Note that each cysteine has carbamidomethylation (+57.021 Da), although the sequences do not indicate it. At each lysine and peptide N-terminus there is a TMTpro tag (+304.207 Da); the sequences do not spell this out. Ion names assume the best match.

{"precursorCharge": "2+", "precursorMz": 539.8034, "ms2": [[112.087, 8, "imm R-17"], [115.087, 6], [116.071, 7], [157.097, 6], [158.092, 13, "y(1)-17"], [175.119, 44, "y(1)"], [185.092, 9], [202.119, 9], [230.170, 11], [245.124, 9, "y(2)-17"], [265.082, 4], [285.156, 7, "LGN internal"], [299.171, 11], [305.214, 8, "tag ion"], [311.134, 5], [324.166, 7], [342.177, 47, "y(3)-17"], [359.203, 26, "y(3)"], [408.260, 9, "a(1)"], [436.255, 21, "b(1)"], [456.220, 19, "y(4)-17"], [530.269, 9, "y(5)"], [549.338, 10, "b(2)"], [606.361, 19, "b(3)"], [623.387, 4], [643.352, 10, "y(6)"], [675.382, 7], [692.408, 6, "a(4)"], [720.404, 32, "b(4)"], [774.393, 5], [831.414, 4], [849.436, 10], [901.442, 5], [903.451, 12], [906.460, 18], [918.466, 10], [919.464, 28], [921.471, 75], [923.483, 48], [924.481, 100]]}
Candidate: MLGNPSR
Match confidence: near certain
Modified residues: only the fixed ones
Chemical formula: C39[13C]7H80N12[15N]2O13S
Calculated monoisotopic mass: 1077.5926 Da
Precursor mass error: -0.3 ppm
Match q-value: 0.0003
Species: Homo sapiens
Neutral mass: 1077.592 Da
Stretches of unproven order: P5-S6

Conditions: The sample derives from Homo sapiens. Experimental condition: strain: HepaRG. The peptides result from digestion with trypsin.